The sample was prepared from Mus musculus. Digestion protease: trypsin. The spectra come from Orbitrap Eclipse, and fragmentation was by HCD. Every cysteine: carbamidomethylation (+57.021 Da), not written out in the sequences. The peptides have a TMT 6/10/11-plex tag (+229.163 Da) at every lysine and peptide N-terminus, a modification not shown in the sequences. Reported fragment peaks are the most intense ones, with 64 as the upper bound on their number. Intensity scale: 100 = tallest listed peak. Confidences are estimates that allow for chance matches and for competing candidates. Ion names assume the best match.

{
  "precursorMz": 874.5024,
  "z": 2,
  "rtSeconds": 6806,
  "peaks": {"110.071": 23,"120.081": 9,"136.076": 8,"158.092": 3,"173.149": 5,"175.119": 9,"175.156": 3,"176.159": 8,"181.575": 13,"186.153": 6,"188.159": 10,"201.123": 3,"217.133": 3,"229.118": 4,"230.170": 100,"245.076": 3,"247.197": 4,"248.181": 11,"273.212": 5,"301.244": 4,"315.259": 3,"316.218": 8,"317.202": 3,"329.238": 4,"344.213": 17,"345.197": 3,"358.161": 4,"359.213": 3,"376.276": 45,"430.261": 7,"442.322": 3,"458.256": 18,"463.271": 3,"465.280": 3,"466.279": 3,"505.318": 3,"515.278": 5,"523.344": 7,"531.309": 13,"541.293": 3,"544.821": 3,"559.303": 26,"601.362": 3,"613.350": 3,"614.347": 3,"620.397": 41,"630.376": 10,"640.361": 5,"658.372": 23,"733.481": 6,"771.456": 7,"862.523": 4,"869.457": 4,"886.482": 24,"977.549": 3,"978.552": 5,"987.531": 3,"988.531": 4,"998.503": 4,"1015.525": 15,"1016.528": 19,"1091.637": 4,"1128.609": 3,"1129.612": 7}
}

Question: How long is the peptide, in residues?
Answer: It contains 11 residues.

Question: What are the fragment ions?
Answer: 376.276 is y1 | 523.344 is y2 | 620.397 is y3 | 733.481 is y4 | 862.523 is y5 | 977.549 is y6 | 344.213 is b1 | 458.256 is b2 | 559.303 is b3 | 658.372 is b4 | 771.456 is b5 | 886.482 is b6 | 1015.525 is b7 | 1128.609 is b8 | 541.293 is b3-H2O | 640.361 is b4-H2O | 869.457 is b6-NH3 | 998.503 is b7-NH3 | 316.218 is a1 | 430.261 is a2 | 531.309 is a3 | 630.376 is a4 | 987.531 is a7 | 201.123 is internal TV | 229.118 is internal ID | 245.076 is internal DE | 358.161 is internal IDE | 120.081 is Imm-F | 230.170 is tag ion | 1016.528 is b7 13C

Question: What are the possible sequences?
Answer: NNTVIDELPFK (very high, 99%)